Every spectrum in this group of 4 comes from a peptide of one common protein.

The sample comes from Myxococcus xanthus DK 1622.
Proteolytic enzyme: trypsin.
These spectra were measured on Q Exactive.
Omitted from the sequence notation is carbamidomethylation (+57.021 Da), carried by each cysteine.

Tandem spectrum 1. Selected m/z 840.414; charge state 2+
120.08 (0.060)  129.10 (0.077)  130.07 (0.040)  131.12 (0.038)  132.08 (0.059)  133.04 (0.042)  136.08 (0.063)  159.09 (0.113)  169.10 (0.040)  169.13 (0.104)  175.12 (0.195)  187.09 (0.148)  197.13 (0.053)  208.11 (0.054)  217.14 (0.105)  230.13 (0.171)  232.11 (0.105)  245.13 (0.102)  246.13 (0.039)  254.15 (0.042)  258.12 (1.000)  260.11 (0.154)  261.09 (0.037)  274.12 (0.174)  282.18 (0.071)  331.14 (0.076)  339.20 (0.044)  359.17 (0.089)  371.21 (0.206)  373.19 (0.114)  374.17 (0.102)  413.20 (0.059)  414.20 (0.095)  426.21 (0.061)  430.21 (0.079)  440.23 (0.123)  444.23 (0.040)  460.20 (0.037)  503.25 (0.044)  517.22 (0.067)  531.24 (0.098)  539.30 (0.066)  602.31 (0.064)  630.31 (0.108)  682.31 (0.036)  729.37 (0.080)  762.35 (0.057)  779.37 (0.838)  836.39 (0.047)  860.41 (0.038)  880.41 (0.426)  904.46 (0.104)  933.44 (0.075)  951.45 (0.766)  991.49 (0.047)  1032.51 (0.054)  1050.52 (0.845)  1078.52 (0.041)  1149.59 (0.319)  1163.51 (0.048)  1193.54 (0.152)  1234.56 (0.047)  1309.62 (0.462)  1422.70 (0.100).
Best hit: AWICVVATPGASYER (0.99)
Peak assignments: 133.04 is imm(C(cam)) | 136.08 is imm(Y) | 159.09 is imm(W) | 175.12 is y1 | 230.13 is a2 | 232.11 is int. CV-CO | 246.13 is int. IC-CO | 258.12 is b2 | 260.11 is int. CV | 274.12 is int. IC | 359.17 is int. CVV | 371.21 is b3 | 373.19 is int. ICV | 430.21 is int. CVVA | 460.20 is int. WIC | 531.24 is b4 | 602.31 is a5 | 630.31 is b5 | 682.31 is y6 | 729.37 is b6 | 762.35 is y7-NH3 | 779.37 is y7 | 880.41 is y8 | 933.44 is y9-H2O | 951.45 is y9 | 1032.51 is y10-H2O | 1050.52 is y10 | 1149.59 is y11 | 1309.62 is y12 | 1422.70 is y13

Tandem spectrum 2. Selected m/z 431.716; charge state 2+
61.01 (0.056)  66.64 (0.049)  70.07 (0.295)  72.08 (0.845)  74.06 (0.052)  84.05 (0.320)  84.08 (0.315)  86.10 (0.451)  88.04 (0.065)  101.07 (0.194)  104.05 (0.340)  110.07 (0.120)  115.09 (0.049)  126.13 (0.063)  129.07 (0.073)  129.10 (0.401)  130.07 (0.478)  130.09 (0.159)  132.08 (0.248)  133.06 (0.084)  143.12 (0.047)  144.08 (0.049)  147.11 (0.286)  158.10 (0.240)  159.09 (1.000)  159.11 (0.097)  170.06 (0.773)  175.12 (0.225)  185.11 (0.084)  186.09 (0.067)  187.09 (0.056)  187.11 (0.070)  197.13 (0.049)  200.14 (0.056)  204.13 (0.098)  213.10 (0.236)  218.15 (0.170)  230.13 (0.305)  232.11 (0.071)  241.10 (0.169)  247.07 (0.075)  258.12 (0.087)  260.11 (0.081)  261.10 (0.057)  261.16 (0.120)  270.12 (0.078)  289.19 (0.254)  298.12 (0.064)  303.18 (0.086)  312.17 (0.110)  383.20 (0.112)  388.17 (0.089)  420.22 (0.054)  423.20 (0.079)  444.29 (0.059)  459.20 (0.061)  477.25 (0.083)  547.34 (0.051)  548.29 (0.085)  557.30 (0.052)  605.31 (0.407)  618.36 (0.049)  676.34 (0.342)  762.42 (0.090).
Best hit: WAGAGMAAK (0.99)
Peak assignments: 84.08 is imm(K-NH3) | 104.05 is imm(M) | 129.10 is y1-H2O | 130.09 is y1-NH3 | 147.11 is y1 | 159.09 is imm(W) | 186.09 is int. GAG | 200.14 is y2-H2O | 218.15 is y2 | 230.13 is a2 | 258.12 is b2 | 260.11 is int. AGM | 289.19 is y3 | 420.22 is y4 | 423.20 is prec-NH3 2+ | 477.25 is y5 | 548.29 is y6 | 605.31 is y7 | 676.34 is y8

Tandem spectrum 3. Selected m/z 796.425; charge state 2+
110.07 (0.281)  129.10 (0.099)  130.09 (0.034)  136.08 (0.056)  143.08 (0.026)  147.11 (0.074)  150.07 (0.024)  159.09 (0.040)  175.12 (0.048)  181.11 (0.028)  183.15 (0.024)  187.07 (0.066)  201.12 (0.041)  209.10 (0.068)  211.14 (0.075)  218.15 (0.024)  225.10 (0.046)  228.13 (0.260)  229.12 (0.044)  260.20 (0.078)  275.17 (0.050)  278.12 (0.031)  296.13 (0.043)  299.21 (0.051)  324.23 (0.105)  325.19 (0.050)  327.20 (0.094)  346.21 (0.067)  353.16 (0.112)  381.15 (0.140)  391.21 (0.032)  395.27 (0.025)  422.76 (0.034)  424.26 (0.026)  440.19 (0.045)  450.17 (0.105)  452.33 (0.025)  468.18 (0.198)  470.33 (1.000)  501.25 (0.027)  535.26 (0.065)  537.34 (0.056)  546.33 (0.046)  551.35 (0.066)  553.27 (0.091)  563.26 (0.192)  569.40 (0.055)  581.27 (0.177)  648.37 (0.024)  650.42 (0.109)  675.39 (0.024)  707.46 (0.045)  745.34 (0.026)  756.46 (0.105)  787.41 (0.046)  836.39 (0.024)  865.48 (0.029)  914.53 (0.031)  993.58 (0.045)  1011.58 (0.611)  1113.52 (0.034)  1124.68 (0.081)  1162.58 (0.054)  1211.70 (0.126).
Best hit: GDAHSLPGTPLSLAGAK (0.99)
Peak assignments: 110.07 is imm(H) | 129.10 is y1-H2O | 130.09 is y1-NH3 | 147.11 is y1 | 181.11 is int. AH-CO | 183.15 is int. LP-CO | 187.07 is int. DA | 201.12 is y2-NH3 | 209.10 is int. AH | 211.14 is int. LP | 218.15 is y2 | 225.10 is int. HS | 275.17 is y3 | 278.12 is int. AHS-H2O | 296.13 is int. AHS | 346.21 is y4 | 353.16 is a4 | 381.15 is b4 | 450.17 is b5-H2O | 468.18 is b5 | 546.33 is y6 | 553.27 is a6 | 563.26 is b6-H2O | 581.27 is b6 | 756.46 is y8 | 787.41 is prec-H2O 2+ | 836.39 is b9 | 914.53 is y10 | 993.58 is y11-H2O | 1011.58 is y11 | 1124.68 is y12 | 1211.70 is y13

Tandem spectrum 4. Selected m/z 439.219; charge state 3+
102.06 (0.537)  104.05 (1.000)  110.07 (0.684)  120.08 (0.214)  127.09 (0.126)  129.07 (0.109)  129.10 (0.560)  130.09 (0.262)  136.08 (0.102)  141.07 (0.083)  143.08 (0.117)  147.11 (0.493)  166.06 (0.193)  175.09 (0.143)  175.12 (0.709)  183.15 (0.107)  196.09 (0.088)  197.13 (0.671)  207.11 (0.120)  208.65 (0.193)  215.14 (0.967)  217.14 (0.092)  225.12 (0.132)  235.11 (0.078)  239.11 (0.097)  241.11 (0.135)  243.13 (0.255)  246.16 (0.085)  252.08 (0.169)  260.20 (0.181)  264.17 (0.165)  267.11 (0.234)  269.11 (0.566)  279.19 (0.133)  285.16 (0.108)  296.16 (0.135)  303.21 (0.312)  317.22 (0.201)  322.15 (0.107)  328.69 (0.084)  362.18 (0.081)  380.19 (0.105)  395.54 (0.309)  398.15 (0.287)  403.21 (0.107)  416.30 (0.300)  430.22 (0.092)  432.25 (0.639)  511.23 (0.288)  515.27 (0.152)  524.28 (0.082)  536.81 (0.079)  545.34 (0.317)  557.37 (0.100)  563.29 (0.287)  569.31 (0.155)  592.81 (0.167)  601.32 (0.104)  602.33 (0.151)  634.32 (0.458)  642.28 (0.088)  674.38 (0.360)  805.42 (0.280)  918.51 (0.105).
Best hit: MHELMEELKR (0.90)
Peak assignments: 102.06 is imm(E) | 104.05 is imm(M) | 110.07 is imm(H) | 175.12 is y1 | 208.65 is y3 2+ | 239.11 is int. HE-CO | 241.11 is a2 | 264.17 is y4-H2O 2+ | 267.11 is int. HE | 269.11 is b2 | 303.21 is y2 | 328.69 is y5-H2O 2+ | 362.18 is int. HEL-H2O | 380.19 is int. HEL | 395.54 is y9 3+ | 398.15 is b3 | 403.21 is y6 2+ | 416.30 is y3 | 511.23 is b4 | 515.27 is y8-H2O 2+ | 524.28 is y8 2+ | 545.34 is y4 | 592.81 is y9 2+ | 642.28 is b5 | 674.38 is y5 | 805.42 is y6 | 918.51 is y7
Probably mixed in: ELAMDGIK [z=2] - 147.11 is y1 | 243.13 is b2 | 260.20 is y2 | 317.22 is y3 | 432.25 is y4 | 563.29 is y5 | 634.32 is y6

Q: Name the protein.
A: Polyketide synthase (MXAN_4297, Q1D4F1).